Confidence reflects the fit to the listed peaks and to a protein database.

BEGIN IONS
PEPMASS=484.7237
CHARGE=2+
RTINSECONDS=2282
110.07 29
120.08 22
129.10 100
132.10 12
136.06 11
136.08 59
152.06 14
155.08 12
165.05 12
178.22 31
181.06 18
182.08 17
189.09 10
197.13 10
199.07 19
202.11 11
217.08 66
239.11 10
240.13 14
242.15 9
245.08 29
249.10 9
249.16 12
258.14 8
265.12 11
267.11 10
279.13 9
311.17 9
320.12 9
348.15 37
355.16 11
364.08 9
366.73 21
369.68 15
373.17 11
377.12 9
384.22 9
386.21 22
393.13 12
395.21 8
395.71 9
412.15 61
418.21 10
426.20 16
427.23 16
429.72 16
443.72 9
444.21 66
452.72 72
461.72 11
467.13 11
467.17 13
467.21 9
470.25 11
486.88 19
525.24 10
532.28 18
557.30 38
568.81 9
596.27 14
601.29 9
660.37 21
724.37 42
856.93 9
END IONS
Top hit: DEKALDMF
Confidence: 0.95
PTMs: none; Share of listed intensity explained: 31%; Cleavages seen: 4 of 7; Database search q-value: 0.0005; Species: Homo sapiens; Observed mass: 967.433 Da
Fragment ions: 412.15: y3; 525.24: y4; 596.27: y5; 724.37: y6; 245.08: b2; 373.17: b3; 444.21: b4; 557.30: b5; 418.21: y7-H2O++; 355.16: b3-H2O; 426.20: b4-H2O; 217.08: a2; 120.08: F immonium

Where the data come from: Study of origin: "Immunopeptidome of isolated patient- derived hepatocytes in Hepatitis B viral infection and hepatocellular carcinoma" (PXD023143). The sample was obtained from Homo sapiens. No protease was added before measurement. These are HCD spectra acquired on Orbitrap Fusion Lumos.